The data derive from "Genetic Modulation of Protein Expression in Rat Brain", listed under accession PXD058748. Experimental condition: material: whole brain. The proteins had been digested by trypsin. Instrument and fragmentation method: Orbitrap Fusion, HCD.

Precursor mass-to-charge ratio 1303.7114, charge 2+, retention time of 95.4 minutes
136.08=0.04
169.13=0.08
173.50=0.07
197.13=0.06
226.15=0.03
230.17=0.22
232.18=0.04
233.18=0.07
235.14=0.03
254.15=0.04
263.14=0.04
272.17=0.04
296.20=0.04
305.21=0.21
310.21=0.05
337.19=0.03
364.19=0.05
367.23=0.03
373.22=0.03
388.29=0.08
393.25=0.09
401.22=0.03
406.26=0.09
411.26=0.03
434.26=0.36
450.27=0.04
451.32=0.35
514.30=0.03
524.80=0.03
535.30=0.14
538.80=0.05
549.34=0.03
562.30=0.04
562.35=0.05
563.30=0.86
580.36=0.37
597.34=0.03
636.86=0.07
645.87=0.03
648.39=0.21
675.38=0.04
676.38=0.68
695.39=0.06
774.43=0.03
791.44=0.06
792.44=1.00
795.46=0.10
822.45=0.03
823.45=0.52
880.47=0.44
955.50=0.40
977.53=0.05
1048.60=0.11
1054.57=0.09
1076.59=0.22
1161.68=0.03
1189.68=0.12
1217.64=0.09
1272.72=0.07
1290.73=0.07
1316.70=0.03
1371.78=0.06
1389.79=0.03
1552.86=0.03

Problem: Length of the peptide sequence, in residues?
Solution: 17 residues in total.

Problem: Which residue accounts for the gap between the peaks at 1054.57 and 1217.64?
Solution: The distance between the peaks is 163.07, which fits the residue mass of tyrosine (Y), 163.06.

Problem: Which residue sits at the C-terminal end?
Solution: Lysine (K).

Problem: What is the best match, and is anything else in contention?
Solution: (+304.21)-EEIFGPVLTVYVYPDEK(+304.21)
Confidence: 99%

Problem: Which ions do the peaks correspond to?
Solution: imm(Y) (136.08) | int. PV-CO (169.13) | int. PV (197.13) | int. VY-CO (235.14) | int. GPV (254.15) | int. VY (263.14) | whole tag (305.21) | int. PVL (310.21) | int. TVY (364.19) | int. GPVL (367.23) | int. FGPV (401.22) | a(1) (406.26) | int. PVLT (411.26) | b(1) (434.26) | y(1) (451.32) | a(2) (535.30) | y(2)-H2O (562.35) | b(2) (563.30) | y(2) (580.36) | a(3) (648.39) | b(3) (676.38) | y(3) (695.39) | y(4)-H2O (774.43) | y(4) (792.44) | a(4) (795.46) | b(4) (823.45) | b(5) (880.47) | y(5) (955.50) | b(6) (977.53) | a(7) (1048.60) | y(6) (1054.57) | b(7) (1076.59) | a(8) (1161.68) | b(8) (1189.68) | y(7) (1217.64) | b(9)-H2O (1272.72) | b(9) (1290.73) | y(8) (1316.70) | b(10)-H2O (1371.78) | b(10) (1389.79) | b(11) (1552.86)

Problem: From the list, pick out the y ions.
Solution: y1, y2, y3, y4, y5, y6, y7 and y8.

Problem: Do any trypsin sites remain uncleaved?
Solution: Zero missed sites.